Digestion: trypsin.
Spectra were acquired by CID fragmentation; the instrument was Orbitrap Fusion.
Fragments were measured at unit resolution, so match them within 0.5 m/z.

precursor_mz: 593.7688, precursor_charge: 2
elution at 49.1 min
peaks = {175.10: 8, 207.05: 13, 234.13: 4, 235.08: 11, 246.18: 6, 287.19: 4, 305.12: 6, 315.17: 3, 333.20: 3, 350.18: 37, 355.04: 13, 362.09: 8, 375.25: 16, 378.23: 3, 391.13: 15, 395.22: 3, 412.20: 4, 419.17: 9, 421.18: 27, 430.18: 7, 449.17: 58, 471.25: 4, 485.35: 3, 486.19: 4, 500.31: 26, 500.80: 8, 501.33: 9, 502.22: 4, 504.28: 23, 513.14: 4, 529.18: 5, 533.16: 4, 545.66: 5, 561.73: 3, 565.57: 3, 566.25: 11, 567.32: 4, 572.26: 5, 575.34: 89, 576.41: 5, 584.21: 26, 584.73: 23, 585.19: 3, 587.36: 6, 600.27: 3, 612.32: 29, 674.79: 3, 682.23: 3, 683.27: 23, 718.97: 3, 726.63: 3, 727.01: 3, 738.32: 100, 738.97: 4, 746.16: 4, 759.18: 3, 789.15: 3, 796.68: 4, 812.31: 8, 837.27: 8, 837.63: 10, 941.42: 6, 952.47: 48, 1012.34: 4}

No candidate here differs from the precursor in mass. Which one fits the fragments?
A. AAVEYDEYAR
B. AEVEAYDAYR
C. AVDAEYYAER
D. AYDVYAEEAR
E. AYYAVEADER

Which one? D, AYDVYAEEAR. The number of matched b and y ions is 4 for A, 3 for B, 5 for C, 17 for D and 7 for E.

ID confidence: very strong
Ions assigned:
- y1, 175.10
- a2, 207.05
- b2, 235.08
- y2, 246.18
- b3, 350.18
- y3, 375.25
- y7 2+, 419.17
- a4, 421.18
- b4, 449.17
- y4-H2O, 486.19
- y4, 504.28
- y5, 575.34
- y5 iso1, 576.41
- precursor-H2O 2+, 584.73
- b5, 612.32
- b6, 683.27
- y6, 738.32
- b7, 812.31
- y7, 837.63
- b8, 941.42
- y8, 952.47